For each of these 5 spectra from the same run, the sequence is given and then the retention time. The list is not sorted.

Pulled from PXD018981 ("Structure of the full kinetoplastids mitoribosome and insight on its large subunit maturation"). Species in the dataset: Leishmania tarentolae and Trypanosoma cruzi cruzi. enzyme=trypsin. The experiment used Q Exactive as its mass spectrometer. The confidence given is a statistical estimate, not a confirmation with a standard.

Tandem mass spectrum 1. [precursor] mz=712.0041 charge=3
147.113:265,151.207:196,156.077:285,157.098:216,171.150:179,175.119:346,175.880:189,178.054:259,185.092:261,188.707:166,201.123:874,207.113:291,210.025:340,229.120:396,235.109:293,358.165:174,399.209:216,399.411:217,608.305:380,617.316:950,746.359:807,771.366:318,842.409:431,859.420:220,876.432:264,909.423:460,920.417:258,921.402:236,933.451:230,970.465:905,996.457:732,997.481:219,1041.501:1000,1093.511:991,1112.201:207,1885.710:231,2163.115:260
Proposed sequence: DLELHYAQAPSYEAFRSH (prob. 0.99)
Peaks accounted for: 1041.501 b9, 1093.511 y9, 617.316 y5, 970.465 b8, 201.123 a2, 746.359 y6, 996.457 y8, 909.423 y7, 842.409 b7, 229.120 b2, 608.305 b5, 771.366 b6, 235.109 internal YA, 207.113 internal YA-CO, 156.077 y1, 185.092 internal PS, 157.098 internal PS-CO, 399.209 y3, 358.165 b3
Elution time: 105.0 minutes

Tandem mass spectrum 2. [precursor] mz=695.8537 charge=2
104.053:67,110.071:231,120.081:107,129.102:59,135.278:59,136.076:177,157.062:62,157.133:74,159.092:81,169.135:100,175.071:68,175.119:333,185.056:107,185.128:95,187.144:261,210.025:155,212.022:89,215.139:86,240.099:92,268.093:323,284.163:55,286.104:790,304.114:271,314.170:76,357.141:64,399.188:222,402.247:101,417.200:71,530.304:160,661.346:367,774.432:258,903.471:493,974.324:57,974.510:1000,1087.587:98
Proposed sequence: DSTIAELMQQVR (prob. 0.99)
Peaks accounted for: 974.510 y8, 286.104 b3-H2O, 903.471 y7, 661.346 y5, 175.119 y1, 304.114 b3, 187.144 internal TI-CO, 774.432 y6, 399.188 b4-H2O, 530.304 y4, 185.056 b2-H2O, 402.247 y3, 1087.587 y9, 185.128 internal IA, 215.139 internal TI, 314.170 internal IAE, 157.133 internal IA-CO, 417.200 b4, 175.071 a2, 104.053 imm. M
Elution time: 132.4 minutes

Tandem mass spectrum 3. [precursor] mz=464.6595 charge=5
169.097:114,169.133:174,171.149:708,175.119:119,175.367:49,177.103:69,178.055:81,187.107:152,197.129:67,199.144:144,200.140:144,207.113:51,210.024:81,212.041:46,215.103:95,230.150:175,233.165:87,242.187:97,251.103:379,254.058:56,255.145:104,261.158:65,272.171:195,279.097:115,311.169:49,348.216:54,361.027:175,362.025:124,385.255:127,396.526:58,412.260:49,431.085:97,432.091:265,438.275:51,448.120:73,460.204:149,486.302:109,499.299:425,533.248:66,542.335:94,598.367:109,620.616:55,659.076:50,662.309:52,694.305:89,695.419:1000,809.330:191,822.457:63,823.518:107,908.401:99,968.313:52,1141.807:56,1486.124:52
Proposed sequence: VVDYAKDTDTKFLKPVNIPR (prob. 0.99)
Peaks accounted for: 695.419 y6, 171.149 a2, 499.299 y4, 251.103 internal DY-CO, 272.171 y2, 230.150 internal TK, 169.133 internal PV-CO, 187.107 internal VD-CO, 460.204 internal KDTD, 200.140 internal AK, 199.144 b2, 385.255 y3, 175.119 y1, 279.097 internal DY, 598.367 y5, 823.518 y7, 255.145 y2-NH3, 242.187 internal LK, 215.103 internal VD, 542.335 y9^2, 233.165 internal FL-CO, 197.129 internal PV, 261.158 internal FL, 822.457 y14^2, 348.216 y6^2, 438.275 y11^3, 412.260 y7^2, 311.169 internal PVN
Elution time: 92.2 minutes

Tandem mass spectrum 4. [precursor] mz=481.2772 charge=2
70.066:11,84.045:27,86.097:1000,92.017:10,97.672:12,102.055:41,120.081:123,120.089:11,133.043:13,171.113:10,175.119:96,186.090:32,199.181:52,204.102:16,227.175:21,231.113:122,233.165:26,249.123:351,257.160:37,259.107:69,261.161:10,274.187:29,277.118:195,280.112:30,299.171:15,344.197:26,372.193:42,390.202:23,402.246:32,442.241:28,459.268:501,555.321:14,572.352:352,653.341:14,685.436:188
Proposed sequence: EFLLGQVR (prob. 0.99)
Peaks accounted for: 86.097 imm. L/I, 459.268 y4, 572.352 y5, 249.123 a2, 277.118 b2, 685.436 y6, 120.081 imm. F, 175.119 y1, 259.107 b2-H2O, 199.181 internal LL-CO, 372.193 b3-H2O, 102.055 a1, 257.160 y2-NH3, 402.246 y3, 274.187 y2, 442.241 y4-NH3, 84.045 imm. E-H2O, 233.165 internal FL-CO, 390.202 b3, 227.175 internal LL, 299.171 internal LGQ, 555.321 y5-NH3, 261.161 internal FL, 171.113 internal LG
Elution time: 95.3 minutes

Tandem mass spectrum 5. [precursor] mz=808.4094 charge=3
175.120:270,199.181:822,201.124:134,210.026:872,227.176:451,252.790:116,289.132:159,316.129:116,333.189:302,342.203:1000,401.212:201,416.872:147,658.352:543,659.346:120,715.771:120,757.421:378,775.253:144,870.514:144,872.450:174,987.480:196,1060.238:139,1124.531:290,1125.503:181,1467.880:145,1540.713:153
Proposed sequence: LLDLWELC[Carbamidomethyl]KQHDDVPLDSAR (prob. 0.99)
Peaks accounted for: 342.203 b3, 199.181 a2, 658.352 y6, 227.176 b2, 757.421 y7, 333.189 y3, 1124.531 y10, 175.120 y1, 987.480 y9, 872.450 y8, 289.132 internal C[Carbamidomethyl]K, 1540.713 y13, 316.129 internal WE
Elution time: 126.6 minutes